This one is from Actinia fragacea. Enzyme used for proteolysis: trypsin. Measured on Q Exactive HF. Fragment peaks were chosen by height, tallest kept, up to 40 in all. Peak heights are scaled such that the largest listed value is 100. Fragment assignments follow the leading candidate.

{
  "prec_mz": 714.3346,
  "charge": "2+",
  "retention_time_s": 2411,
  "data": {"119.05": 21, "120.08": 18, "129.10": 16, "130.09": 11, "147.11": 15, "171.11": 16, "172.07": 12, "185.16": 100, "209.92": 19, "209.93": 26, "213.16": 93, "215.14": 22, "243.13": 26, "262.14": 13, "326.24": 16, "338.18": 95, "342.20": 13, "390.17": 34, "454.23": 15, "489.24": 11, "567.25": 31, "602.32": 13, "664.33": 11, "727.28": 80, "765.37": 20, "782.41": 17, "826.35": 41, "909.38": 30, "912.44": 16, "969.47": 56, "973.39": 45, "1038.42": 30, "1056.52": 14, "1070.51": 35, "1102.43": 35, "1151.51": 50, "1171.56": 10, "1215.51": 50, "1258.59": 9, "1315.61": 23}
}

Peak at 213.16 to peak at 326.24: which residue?
gap=113.08; residue=leucine or isoleucine (L/I); residue mass=113.08

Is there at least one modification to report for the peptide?
Yes, report oxidation on M5 and carbamidomethylation on C7.

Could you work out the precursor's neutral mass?
Neutral mass = 2 × (m/z − 1.00728) = 1426.655 Da.

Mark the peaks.
a2 = 185.16; b2 = 213.16; int LE-CO = 215.14; int LE = 243.13; b3 = 326.24; y2 = 338.18; int VLE = 342.20; int LEM(ox) = 390.17; int VLEM(ox) = 489.24; y5 = 567.25; b5 = 602.32; y6 = 727.28; y7 = 826.35; y8-CH4SO = 909.38; y8 = 973.39; y9-CH4SO = 1038.42; y9 = 1102.43; y10-CH4SO = 1151.51; y10 = 1215.51

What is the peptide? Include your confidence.
* IVLEM(ox)VC(cam)GGDYR | almost certain, 99%

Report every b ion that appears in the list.
b2, b3 and b5.

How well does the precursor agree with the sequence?
The error is -2.7 ppm, given a calculated m/z of 714.3365.